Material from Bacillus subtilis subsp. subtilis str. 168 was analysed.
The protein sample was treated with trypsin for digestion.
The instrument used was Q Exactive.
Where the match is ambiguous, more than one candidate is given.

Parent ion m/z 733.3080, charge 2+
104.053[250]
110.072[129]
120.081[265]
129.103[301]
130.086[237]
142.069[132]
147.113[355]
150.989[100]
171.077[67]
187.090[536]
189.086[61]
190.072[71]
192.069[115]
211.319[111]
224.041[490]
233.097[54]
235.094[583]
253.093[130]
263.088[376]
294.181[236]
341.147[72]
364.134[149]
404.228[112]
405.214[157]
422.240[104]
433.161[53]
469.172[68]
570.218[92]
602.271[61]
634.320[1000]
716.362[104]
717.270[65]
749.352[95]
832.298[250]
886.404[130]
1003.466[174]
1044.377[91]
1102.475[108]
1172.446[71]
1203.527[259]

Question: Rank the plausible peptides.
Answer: MMTSEHDPDQFK, probability 99%

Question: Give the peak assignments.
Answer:
147.11	y1
294.18	y2
422.24	y3
634.32	y5
749.35	y6
886.40	y7
1102.48	y9
1203.53	y10
602.27	y10^2
263.09	b2
364.13	b3
717.27	b6
832.30	b7
1044.38	b9
1172.45	b10
129.10	y1-H2O
130.09	y1-NH3
404.23	y3-H2O
405.21	y3-NH3
433.16	b4-H2O
235.09	a2
171.08	int. TS-H2O
189.09	int. TS
233.10	int. MT
253.09	int. HD
341.15	int. PDQ
104.05	imm. M
110.07	imm. H
120.08	imm. F

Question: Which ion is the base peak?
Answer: What appears at m/z 634.320 is y5, namely the last 5 residues (PDQFK), charge 1+.

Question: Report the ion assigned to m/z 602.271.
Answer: m/z 602.271, ion y10^2, the last 10 residues (TSEHDPDQFK), charge 2+.

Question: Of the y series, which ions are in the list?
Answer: y1, y2, y3, y5, y6, y7, y9 and y10.

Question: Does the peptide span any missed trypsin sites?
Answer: No missed cleavages.